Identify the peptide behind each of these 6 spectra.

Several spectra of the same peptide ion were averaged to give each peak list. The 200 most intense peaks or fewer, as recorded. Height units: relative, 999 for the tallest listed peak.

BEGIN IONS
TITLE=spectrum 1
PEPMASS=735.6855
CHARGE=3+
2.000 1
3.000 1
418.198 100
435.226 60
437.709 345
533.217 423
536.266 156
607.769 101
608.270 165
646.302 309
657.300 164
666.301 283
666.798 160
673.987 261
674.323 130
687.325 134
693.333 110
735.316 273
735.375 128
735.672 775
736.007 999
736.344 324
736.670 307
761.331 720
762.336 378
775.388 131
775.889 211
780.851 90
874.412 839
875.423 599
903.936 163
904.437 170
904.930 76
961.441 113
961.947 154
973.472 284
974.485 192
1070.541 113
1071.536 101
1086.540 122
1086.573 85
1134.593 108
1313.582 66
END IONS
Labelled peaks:
y3 +ENR: 418.198
y4 +D: 533.217
y5 +I: 646.302
y6 +D: 761.331
y7 +I: 874.412
y7(2+): 437.709
y8 +V: 973.472
y9 +L: 1086.573
y16(2+): 903.936
y17(2+) +N(deam): 961.441
b13(2+): 666.301
b12-H2O(2+): 607.769
b13-H2O: 1313.582
b13-H2O(2+): 657.300
parent(3+): 735.672
b13(2+) isotope: 666.798
parent(3+) isotope: 736.007
parent(3+) 2nd isotope: 736.344
parent(3+) 3rd isotope: 736.670
y6 isotope: 762.336
y7 isotope: 875.423
y16(2+) isotope: 904.437
y16(2+) 2nd isotope: 904.930
y17(2+) isotope: 961.947
y8 isotope: 974.485
Possible identities:
#1 EGPN(deam)GSNPDHLLVIDIDENR - 90%
Share of listed intensity explained: 78%

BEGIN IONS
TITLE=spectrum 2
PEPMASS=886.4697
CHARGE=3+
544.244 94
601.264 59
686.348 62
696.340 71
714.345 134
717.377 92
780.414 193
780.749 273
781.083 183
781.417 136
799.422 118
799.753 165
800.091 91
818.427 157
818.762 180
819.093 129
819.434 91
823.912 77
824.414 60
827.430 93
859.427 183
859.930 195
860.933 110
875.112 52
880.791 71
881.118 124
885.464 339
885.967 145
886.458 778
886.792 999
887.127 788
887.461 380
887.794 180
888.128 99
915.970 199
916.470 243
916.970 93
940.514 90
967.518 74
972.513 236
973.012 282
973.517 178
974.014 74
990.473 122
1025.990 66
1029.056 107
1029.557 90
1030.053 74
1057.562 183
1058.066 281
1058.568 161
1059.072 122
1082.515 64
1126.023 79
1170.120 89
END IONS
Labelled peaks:
y6: 717.377
y8 +HI: 967.518
y13(2+): 823.912
y14(2+) +A: 859.427
y15(2+) +I: 915.970
y16(2+) +L: 972.513
y17(2+) +L: 1029.056
y18(2+) +G: 1057.562
y20(2+) +PQ: 1170.120
y21(3+) +G: 799.422
y22(3+) +G: 818.427
b6: 544.244
b7 +G: 601.264
b8 +L: 714.345
b9 +L: 827.430
b10 +I: 940.514
b8-H2O: 696.340
a8: 686.348
parent(3+): 886.458
y21(3+) isotope: 799.753
y21(3+) 2nd isotope: 800.091
y22(3+) isotope: 818.762
y22(3+) 2nd isotope: 819.093
y22(3+) 3rd isotope: 819.434
y13(2+) isotope: 824.414
y14(2+) isotope: 859.930
parent(3+) isotope: 886.792
parent(3+) 2nd isotope: 887.127
parent(3+) 3rd isotope: 887.461
y15(2+) isotope: 916.470
y15(2+) 2nd isotope: 916.970
y16(2+) isotope: 973.012
y16(2+) 2nd isotope: 973.517
y16(2+) 3rd isotope: 974.014
y17(2+) isotope: 1029.557
y17(2+) 2nd isotope: 1030.053
y18(2+) isotope: 1058.066
y18(2+) 2nd isotope: 1058.568
y18(2+) 3rd isotope: 1059.072
Possible identities:
#1 GFGGPQGLLIAENWIHHIATELQR - 90%
Share of listed intensity explained: 77%

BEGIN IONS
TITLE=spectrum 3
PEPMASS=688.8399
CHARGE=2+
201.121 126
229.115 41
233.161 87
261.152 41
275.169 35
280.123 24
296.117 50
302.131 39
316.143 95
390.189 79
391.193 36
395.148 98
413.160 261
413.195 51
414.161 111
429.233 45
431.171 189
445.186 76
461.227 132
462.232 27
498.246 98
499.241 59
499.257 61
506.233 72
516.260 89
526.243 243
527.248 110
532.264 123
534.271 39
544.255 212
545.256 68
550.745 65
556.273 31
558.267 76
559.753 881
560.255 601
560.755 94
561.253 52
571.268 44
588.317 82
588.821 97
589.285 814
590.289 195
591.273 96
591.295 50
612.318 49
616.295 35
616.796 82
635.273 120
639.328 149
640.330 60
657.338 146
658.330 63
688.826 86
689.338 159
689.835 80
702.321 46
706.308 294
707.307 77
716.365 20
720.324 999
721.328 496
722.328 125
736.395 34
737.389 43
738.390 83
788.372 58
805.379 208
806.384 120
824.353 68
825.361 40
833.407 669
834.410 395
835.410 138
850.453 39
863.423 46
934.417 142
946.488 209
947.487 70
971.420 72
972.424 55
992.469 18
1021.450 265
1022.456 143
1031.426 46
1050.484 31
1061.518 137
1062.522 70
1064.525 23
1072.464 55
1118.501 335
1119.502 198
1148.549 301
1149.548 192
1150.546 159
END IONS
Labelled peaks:
y3 +GAK: 275.169
y4 +D: 390.189
y5 +A: 461.227
y6 +A: 532.264
y7 +G: 589.285
y8 +M: 720.324
y9 +L: 833.407
y10 +L: 946.488
y11 +D: 1061.518
y12 +S: 1148.549
b2 +EV: 229.115
b3 +S: 316.143
b4 +D: 431.171
b5 +L: 544.255
b6 +L: 657.338
b7 +M: 788.372
y7-H2O: 571.268
y8-H2O: 702.321
b4-H2O: 413.160
b5-H2O: 526.243
b6-H2O: 639.328
a2: 201.121
a5: 516.260
parent(2+): 688.826
int(VSD): 302.131
int(SDLL): 429.233
y4 isotope: 391.193
b4-H2O isotope: 414.161
y5 isotope: 462.232
b5-H2O isotope: 527.248
b5 isotope: 545.256
y7 isotope: 590.289
y7 2nd isotope: 591.295
b6-H2O isotope: 640.330
b6 isotope: 658.330
y8 isotope: 721.328
y8 2nd isotope: 722.328
y9 isotope: 834.410
y9 2nd isotope: 835.410
y10 isotope: 947.487
y11 isotope: 1062.522
y12 isotope: 1149.548
y12 2nd isotope: 1150.546
Possible identities:
#1 EVSDLLMGAADGAK - 99%
Share of listed intensity explained: 57%

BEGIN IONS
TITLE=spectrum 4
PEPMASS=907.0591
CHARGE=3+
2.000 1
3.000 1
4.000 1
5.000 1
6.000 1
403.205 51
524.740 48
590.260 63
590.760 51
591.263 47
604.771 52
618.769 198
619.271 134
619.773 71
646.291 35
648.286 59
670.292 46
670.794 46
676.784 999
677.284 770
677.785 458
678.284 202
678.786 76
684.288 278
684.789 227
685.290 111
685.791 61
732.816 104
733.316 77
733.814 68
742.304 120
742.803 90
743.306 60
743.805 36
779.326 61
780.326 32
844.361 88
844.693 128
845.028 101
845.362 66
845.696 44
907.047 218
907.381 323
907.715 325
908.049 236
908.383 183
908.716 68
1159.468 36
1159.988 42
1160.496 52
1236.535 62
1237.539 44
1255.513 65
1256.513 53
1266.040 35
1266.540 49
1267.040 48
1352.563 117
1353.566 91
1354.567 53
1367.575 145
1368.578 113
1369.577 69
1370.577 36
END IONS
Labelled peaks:
y3 +PMR: 403.205
y6 +GGM: 648.286
y7 +M: 779.326
y11: 1255.513
y12 +P: 1352.563
y12(2+): 676.784
y13(2+) +M: 742.304
y24(2+): 1266.040
y24(3+): 844.361
b13: 1236.535
b13(2+): 618.769
b14 +M: 1367.575
b14(2+): 684.288
b15(2+) +P: 732.816
parent(3+): 907.047
b13(2+) isotope: 619.271
b13(2+) 2nd isotope: 619.773
y12(2+) isotope: 677.284
y12(2+) 2nd isotope: 677.785
y12(2+) 3rd isotope: 678.284
b14(2+) isotope: 684.789
b14(2+) 2nd isotope: 685.290
b14(2+) 3rd isotope: 685.791
b15(2+) isotope: 733.316
b15(2+) 2nd isotope: 733.814
y13(2+) isotope: 742.803
y13(2+) 2nd isotope: 743.306
y13(2+) 3rd isotope: 743.805
y7 isotope: 780.326
y24(3+) isotope: 844.693
y24(3+) 2nd isotope: 845.028
y24(3+) 3rd isotope: 845.362
parent(3+) isotope: 907.381
parent(3+) 2nd isotope: 907.715
parent(3+) 3rd isotope: 908.049
b13 isotope: 1237.539
y11 isotope: 1256.513
y24(2+) isotope: 1266.540
y24(2+) 2nd isotope: 1267.040
y12 isotope: 1353.566
y12 2nd isotope: 1354.567
b14 isotope: 1368.578
b14 2nd isotope: 1369.577
b14 3rd isotope: 1370.577
Possible identities:
#1 GMPDPGMHSVGAVMPPSYEMGGMPMR - 90%
Share of listed intensity explained: 88%

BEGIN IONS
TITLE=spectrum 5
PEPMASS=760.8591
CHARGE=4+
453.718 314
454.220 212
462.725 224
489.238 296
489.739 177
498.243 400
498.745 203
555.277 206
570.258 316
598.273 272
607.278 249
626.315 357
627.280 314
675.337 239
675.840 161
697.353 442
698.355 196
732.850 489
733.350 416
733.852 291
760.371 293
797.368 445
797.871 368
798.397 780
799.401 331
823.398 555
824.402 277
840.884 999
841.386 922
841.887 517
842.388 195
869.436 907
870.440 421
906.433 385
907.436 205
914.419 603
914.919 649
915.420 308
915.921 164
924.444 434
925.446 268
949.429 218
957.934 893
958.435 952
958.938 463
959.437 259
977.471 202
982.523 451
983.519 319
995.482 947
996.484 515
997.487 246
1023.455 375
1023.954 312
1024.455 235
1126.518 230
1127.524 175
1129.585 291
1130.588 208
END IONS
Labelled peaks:
y5: 555.277
y6 +A: 626.315
y7 +A: 697.353
y8 +T: 798.397
y9 +A: 869.436
y10 +L: 982.523
y11 +F: 1129.585
y13(2+) +GY: 675.337
y14(2+) +N(deam): 732.850
y15(2+) +E: 797.368
y16(2+) +S: 840.884
y17(2+) +F: 914.419
y18(2+) +S: 957.934
y19(2+) +M: 1023.455
b5: 570.258
b6 +G: 627.280
b8 +PV: 823.398
b9 +T: 924.444
b9(2+): 462.725
b10 +A: 995.482
b10(2+): 498.243
b11 +M: 1126.518
b12(2+) +S: 607.278
y18-NH3(2+): 949.429
b9-H2O: 906.433
b9-H2O(2+): 453.718
b10-H2O: 977.471
b10-H2O(2+): 489.238
b12-H2O(2+): 598.273
b9-H2O(2+) isotope: 454.220
b10-H2O(2+) isotope: 489.739
b10(2+) isotope: 498.745
y13(2+) isotope: 675.840
y7 isotope: 698.355
y14(2+) isotope: 733.350
y14(2+) 2nd isotope: 733.852
y15(2+) isotope: 797.871
y8 isotope: 799.401
b8 isotope: 824.402
y16(2+) isotope: 841.386
y16(2+) 2nd isotope: 841.887
y16(2+) 3rd isotope: 842.388
y9 isotope: 870.440
b9-H2O isotope: 907.436
y17(2+) isotope: 914.919
y17(2+) 2nd isotope: 915.420
y17(2+) 3rd isotope: 915.921
b9 isotope: 925.446
y18(2+) isotope: 958.435
y18(2+) 2nd isotope: 958.938
y18(2+) 3rd isotope: 959.437
y10 isotope: 983.519
b10 isotope: 996.484
b10 2nd isotope: 997.487
y19(2+) isotope: 1023.954
y19(2+) 2nd isotope: 1024.455
b11 isotope: 1127.524
y11 isotope: 1130.588
Possible identities:
#1 FEGHVGPVTAMSFSEN(deam)GYFLATAAHDGVK - 99%
Share of listed intensity explained: 99%

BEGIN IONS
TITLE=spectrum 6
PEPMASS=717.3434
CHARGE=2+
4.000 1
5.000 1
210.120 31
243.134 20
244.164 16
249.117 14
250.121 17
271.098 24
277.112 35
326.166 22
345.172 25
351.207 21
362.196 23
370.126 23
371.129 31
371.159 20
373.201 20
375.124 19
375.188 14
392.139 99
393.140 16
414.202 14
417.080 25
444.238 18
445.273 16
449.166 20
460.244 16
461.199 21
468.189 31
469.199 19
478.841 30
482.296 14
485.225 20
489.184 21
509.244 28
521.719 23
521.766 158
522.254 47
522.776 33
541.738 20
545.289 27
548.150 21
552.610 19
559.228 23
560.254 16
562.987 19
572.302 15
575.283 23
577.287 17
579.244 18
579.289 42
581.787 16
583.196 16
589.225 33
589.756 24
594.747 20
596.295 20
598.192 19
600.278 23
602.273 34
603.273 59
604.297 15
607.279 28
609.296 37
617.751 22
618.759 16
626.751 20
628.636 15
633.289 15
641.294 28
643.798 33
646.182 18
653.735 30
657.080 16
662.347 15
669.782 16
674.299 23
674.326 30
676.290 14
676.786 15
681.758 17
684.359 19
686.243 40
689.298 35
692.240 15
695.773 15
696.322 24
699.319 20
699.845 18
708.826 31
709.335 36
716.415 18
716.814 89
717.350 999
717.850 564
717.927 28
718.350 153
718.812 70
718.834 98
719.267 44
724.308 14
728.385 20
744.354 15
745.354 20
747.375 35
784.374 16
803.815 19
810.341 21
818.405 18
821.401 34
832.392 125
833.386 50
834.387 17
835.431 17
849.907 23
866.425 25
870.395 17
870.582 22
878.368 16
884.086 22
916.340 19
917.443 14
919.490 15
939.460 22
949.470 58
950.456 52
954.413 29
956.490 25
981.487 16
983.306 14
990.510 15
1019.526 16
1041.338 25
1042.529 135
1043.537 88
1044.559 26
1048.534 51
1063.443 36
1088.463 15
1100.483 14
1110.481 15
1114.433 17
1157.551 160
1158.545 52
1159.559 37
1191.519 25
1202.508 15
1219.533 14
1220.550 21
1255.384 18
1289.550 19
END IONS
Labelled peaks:
y2 +PK: 244.164
y3 +E: 373.201
y4 +A: 444.238
y5 +T: 545.289
y6 +E: 674.326
y7 +A: 745.354
y8 +S: 832.392
y10 +PI: 1042.529
y10(2+): 521.766
y11 +D: 1157.551
y11(2+): 579.289
y12(2+) +E: 643.798
b2 +FE: 277.112
b3 +D: 392.139
b4 +P: 489.184
b5 +I: 602.273
b6 +S: 689.298
a2: 249.117
a4: 461.199
parent-NH3(2+): 708.826
int(DPI): 326.166
b3 isotope: 393.140
parent-NH3(2+) isotope: 709.335
y8 isotope: 833.386
y8 2nd isotope: 834.387
y10 isotope: 1043.537
y11 isotope: 1158.545
y11 2nd isotope: 1159.559
Possible identities:
#1 FEDPISAETAEPK - 99%
Share of listed intensity explained: 24%

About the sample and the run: The origin of the sample is Zea mays. Method used for fragmentation: CID.